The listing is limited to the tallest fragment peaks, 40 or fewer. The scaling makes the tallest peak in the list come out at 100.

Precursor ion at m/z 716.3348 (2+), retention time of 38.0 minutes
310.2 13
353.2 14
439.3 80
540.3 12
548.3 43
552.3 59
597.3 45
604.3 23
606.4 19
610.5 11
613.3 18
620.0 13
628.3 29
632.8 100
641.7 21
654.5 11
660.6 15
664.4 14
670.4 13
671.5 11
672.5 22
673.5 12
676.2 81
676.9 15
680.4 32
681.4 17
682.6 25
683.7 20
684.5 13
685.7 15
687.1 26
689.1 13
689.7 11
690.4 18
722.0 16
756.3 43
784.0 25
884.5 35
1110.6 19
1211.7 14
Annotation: 548.3 y5 | 540.3 y9^2 | 604.3 y10^2 +Q | 353.2 b3 +[Gln->pyro-Glu]-QIQ | 628.3 b5 +QM[Oxidation] | 756.3 b6 +Q | 884.5 b7 +K | 1110.6 b9 +PE | 1211.7 b10 +T | 606.4 b10^2
ID: [Gln->pyro-Glu]-QIQQM[Oxidation]QKPETAM, probability 99%
Modifications: cyclisation to pyroglutamate on the N-terminus and oxidation on M5 | Chemical formula: C59H98N16O21S2 | Theoretical neutral mass: 1430.6534 Da | Error: +1.2 ppm | Intensity explained: 24% | Bonds covered: 7 of 11 | Protein's organism: Mus musculus | Neutral mass: 1430.655 Da

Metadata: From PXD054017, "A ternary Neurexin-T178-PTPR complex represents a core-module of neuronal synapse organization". The study covers Mus musculus and Rattus norvegicus. Experimental condition: material: brain membrane fraction; treatment: affinity purification with anti-TAFA1; method: Orbitrap Elite, CID top10. Proteolytic enzyme: trypsin. Ion dissociation was performed by CID. Fragment masses are of low resolution, good to about 0.5 m/z.